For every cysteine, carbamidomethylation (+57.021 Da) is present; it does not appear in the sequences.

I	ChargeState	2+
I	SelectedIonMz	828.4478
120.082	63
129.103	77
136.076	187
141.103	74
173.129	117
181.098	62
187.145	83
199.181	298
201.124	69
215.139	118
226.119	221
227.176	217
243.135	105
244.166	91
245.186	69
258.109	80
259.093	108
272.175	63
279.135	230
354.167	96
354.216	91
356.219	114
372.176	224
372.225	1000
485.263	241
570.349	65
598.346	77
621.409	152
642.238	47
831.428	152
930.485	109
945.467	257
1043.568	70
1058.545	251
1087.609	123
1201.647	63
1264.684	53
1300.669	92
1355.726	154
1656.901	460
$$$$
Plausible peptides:
  LLEELLNSDASVPQK	99%
Theoretical neutral mass: 1654.8778 Da; Error: +2.0 ppm; Matched intensity: 61%; Backbone bonds with an ion: 7 of 14; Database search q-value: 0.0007; Organism: Sordaria macrospora; Cleavage: one end was not made by the enzyme; Residues whose order the peaks leave open: S8-V12, P13-K15
Peak assignments:
  129.103 y1-H2O
  199.181 a2
  215.139 int. LE-CO
  226.119 int. PQ
  227.176 b2
  243.135 int. LE
  259.093 int. EE
  354.167 int. LEE-H2O
  354.216 y3-H2O
  356.219 b3
  372.176 int. LEE
  372.225 y3
  485.263 b4
  570.349 a5
  598.346 b5
  831.428 y8
  945.467 y9
  1058.545 y10
  1300.669 y12

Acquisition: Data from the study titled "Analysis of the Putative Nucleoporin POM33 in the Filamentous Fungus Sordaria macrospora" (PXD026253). Organism: Sordaria macrospora. Sample conditions: material: mycelium; medium: biomalt maize medium (BMM), liquid; time: 3 days growth; extract: anti-TagRFP-T pulldown, in-gel tryptic digest. For digestion, trypsin was used. Note that the instrument was Q Exactive HF. Multiply charged fragments may be listed at their singly charged m/z, since the data were charge-deconvoluted.